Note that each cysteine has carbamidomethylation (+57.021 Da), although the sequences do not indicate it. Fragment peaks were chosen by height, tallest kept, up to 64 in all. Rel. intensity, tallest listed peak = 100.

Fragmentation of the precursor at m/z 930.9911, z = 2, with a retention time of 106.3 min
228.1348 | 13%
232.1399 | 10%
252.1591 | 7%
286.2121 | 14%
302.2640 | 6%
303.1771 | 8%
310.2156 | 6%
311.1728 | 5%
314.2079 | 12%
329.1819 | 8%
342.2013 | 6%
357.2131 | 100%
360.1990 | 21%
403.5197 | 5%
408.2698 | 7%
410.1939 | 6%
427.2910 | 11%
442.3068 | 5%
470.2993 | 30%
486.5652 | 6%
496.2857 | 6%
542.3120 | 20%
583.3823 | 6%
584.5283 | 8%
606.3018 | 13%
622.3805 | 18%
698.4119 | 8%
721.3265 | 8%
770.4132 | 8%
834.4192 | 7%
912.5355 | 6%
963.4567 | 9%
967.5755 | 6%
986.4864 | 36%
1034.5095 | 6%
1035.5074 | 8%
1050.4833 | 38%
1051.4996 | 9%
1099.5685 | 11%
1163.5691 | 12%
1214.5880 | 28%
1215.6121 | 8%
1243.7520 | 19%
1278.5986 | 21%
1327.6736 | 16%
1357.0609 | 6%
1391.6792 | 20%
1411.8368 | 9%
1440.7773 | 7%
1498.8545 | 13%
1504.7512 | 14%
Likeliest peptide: GVK[+72.0211]LLDISELDM[+15.9949]VGAGR
How sure: 90%
Modifications: lactylation on K3 and oxidation on M12
Formula: C79H137N21O28S
Calculated mass: 1859.9663 Da
Mass error: +0.7 ppm
Explained intensity: 64%
Backbone bonds with an ion: 12 of 16
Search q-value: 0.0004
From protein: Negative elongation factor A (NELFA, Q9H3P2)
Position in protein: 253-269
Protein's organism: Homo sapiens
Peak annotations:
228.1348	int. VGA
232.1399	y2
286.2121	int. K[+72.0211]L-CO
303.1771	y3
314.2079	int. K[+72.0211]L
342.2013	int. LLD
357.2131	b3
360.1990	y4
427.2910	int. K[+72.0211]LL
470.2993	b4
583.3823	b5
606.3018	y6
698.4119	b6
721.3265	y7
770.4132	y8-CH4SO
834.4192	y8
963.4567	y9
986.4864	y10-CH4SO
1050.4833	y10
1099.5685	y11-CH4SO
1163.5691	y11
1278.5986	y12
1391.6792	y13
1440.7773	y14-CH4SO
1504.7512	y14

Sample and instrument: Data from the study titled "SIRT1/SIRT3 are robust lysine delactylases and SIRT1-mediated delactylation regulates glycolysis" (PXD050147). The sample is from Homo sapiens. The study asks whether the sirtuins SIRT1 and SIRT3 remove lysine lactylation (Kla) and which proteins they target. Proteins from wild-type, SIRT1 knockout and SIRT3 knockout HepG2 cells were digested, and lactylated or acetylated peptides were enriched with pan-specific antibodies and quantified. HepG2 cell lysates were digested in solution with trypsin. Peptides were enriched with pan anti-Kla or pan anti-Kac antibody beads in NETN buffer, eluted with 0.1% TFA, and analysed label-free on a Q Exactive HF. The protease used was trypsin. Spectra were recorded on Q Exactive HF using HCD fragmentation.